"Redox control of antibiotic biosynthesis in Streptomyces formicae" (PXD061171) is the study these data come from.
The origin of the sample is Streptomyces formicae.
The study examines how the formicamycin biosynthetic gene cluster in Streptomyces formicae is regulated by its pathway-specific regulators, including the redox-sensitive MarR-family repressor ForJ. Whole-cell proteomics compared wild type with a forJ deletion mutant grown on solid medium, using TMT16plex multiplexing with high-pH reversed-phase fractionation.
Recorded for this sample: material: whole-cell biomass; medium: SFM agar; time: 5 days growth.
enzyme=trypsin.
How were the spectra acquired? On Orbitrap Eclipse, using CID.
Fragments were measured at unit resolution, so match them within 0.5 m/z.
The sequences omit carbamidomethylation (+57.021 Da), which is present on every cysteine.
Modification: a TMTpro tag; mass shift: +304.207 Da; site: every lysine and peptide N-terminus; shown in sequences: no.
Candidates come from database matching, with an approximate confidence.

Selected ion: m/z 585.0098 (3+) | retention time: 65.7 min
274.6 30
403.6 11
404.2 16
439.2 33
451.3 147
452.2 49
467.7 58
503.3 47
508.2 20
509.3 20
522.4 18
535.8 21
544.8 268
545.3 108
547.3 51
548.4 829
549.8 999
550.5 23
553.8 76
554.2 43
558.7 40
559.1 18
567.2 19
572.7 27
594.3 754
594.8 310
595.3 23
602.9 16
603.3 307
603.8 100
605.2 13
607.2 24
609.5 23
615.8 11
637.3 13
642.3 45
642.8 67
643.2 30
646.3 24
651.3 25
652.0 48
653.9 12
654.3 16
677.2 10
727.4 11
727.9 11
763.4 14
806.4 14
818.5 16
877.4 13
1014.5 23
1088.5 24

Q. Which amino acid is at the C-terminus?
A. Lysine, symbol K.

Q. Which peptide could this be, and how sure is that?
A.
* QMLEAGATVPK (99%)

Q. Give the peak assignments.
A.
mz,ion
274.6,y2++
451.3,y1+
452.2,y1+ 13C
467.7,b6++
503.3,b7++
544.8,b8-H2O++
547.3,b2-NH3+
548.4,y2+
553.8,b8++
594.3,b9-H2O++
603.3,b9++
1088.5,b8-H2O+

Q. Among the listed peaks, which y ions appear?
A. y1 and y2.

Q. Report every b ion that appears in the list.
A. b6, b7, b8 and b9.